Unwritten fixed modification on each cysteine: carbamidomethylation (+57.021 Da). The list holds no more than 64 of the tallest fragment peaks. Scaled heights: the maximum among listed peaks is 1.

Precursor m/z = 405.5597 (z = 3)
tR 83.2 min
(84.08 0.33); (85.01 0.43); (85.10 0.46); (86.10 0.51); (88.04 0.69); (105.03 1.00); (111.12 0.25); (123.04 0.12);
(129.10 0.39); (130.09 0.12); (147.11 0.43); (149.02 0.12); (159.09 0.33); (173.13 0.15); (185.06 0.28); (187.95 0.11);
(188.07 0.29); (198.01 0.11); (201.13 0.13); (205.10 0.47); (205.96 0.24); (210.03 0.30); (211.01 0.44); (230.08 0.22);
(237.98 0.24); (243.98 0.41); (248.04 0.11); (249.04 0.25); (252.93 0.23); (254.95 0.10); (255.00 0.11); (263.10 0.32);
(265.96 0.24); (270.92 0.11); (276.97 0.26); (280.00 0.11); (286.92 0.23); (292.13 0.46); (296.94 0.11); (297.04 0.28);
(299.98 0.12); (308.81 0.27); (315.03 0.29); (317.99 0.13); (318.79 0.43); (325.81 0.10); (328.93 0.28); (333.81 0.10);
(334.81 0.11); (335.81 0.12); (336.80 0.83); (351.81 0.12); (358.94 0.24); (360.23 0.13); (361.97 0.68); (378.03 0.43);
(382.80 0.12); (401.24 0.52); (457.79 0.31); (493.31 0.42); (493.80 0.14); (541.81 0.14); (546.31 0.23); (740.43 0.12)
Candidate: DNALRVWNVK (confident)
Mods: none | Theoretical neutral mass: 1213.6568 Da | Cleavages seen: 6 of 9 | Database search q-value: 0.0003 | Protein's organism: Trypanosoma cruzi | Order not shown by the fragments: D1-N2, R5-V6, N8-V9
Annotation: 84.08 K-NH3 immonium, 86.10 L/I immonium, 88.04 a1, 129.10 y1-H2O, 130.09 y1-NH3, 147.11 y1, 159.09 W immonium, 230.08 b2, 360.23 y3, 401.24 y6++, 457.79 y7++, 493.31 y8++, 541.81 y9-NH3++, 546.31 y4

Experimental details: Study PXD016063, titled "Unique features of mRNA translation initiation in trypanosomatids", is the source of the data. The study covers Leishmania tarentolae and Trypanosoma cruzi strain CL Brener. The protease here was trypsin. Spectra from Q Exactive.